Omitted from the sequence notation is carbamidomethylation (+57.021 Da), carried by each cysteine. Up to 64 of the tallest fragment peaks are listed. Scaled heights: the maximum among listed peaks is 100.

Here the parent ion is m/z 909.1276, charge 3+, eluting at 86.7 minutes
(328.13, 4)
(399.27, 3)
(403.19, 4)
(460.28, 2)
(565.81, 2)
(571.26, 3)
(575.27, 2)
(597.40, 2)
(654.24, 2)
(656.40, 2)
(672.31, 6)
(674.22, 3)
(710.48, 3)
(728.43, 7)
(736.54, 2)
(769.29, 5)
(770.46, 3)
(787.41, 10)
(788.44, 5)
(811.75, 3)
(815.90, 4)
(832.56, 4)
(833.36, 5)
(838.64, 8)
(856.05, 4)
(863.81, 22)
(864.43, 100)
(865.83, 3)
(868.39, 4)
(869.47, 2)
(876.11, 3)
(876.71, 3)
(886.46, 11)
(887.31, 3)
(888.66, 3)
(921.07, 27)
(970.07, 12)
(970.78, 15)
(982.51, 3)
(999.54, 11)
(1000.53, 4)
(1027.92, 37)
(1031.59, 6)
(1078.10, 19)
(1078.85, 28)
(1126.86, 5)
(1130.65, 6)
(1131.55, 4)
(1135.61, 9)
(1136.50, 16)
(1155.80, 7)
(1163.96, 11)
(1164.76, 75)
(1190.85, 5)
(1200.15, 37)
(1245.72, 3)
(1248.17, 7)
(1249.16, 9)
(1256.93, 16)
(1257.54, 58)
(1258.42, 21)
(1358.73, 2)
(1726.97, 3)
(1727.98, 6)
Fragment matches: 403.19 = y4 | 1031.59 = y9 | 1130.65 = y10 +V | 565.81 = y10++ | 1358.73 = y12 +LD | 736.54 = y13++ +L | 1726.97 = y16 +PGT | 864.43 = y16++ | 970.07 = y18++ +VL | 1027.92 = y19++ +D | 1078.10 = y20++ +T | 1163.96 = y22++ +GD | 1257.54 = y24++ +DA | 328.13 = b3 +VID | 399.27 = b4 +A | 571.26 = b6 +GD | 672.31 = b7 +T | 787.41 = b8 +D | 886.46 = b9 +V | 999.54 = b10 +L | 1248.17 = y24-H2O++ | 769.29 = b8-H2O | 868.39 = b9-H2O | 1136.50 = b12-NH3 | 1135.61 = y21++ or b12-H2O | 770.46 = b8-H2O isotope | 788.44 = b8 isotope | 869.47 = b9-H2O isotope | 887.31 = b9 isotope | 1000.53 = b10 isotope | 1131.55 = y10 isotope
Top candidate: VIDAGDTDVLPGTLLDVHQFTDANAK (prob. 0.99)
Modifications: none
Elemental formula: C119H189N31O42
Error: +0.1 ppm
Bonds covered: 13 of 25
Protein: DNA-directed RNA polymerase subunit beta' (rpoC, A0A7V9Z9X7)
Location: 1080-1105
Species: Thermaerobacillus caldiproteolyticus
Observed mass: 2724.361 Da

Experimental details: Sample organism: Thermaerobacillus caldiproteolyticus. Secreted proteases of a thermophilic deep-sea hydrothermal vent bacterium were surveyed to understand its role in organic nitrogen degradation. The strain was grown in casein medium and the culture supernatant proteome was analysed in a single run. The sample: strain: 1A02591; material: culture supernatant (secretome); medium: casein medium (0.3% casein, 0.2% yeast extract, artificial seawater, pH 7.5); time: 12 h growth at 55°C; extract: TCA/acetone precipitated proteins, trypsin digest; genome: JAEILW000000000. Proteolysis was carried out with trypsin. The instrument in this experiment was LTQ Orbitrap Elite; ions were fragmented by CID. Low-resolution MS/MS; allow 0.5 m/z on fragment masses.